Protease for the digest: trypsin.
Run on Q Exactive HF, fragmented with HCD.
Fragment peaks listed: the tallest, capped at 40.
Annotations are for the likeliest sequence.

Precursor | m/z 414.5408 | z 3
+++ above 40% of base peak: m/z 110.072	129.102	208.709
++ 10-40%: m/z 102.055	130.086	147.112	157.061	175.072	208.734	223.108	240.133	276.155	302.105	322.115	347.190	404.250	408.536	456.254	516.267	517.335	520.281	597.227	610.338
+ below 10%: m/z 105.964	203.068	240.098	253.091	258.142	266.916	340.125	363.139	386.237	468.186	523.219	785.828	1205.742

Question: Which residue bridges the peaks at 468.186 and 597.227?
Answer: The peaks are 129.041 apart, matching glutamate (E) with residue mass 129.043.

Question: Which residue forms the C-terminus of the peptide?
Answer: Lysine (K)

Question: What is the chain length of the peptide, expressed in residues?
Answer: Peptide length = 10 residues.

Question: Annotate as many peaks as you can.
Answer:
* 147.11 = y(1)
* 276.16 = y(2)
* 404.25 = y(3)
* 517.34 = y(4)
* 520.28 = y(8)++
* 347.19 = y(8)+++
* 203.07 = b(2)
* 340.13 = b(3)
* 468.19 = b(4)
* 597.23 = b(5)
* 129.10 = y(1)-H2O
* 130.09 = y(1)-NH3
* 258.14 = y(2)-H2O
* 386.24 = y(3)-H2O
* 322.12 = b(3)-H2O
* 175.07 = a(2)
* 408.54 = p-H2O+++
* 102.06 = imm. E
* 110.07 = imm. H

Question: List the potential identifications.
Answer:
- SDHQEQIKEK [very strong]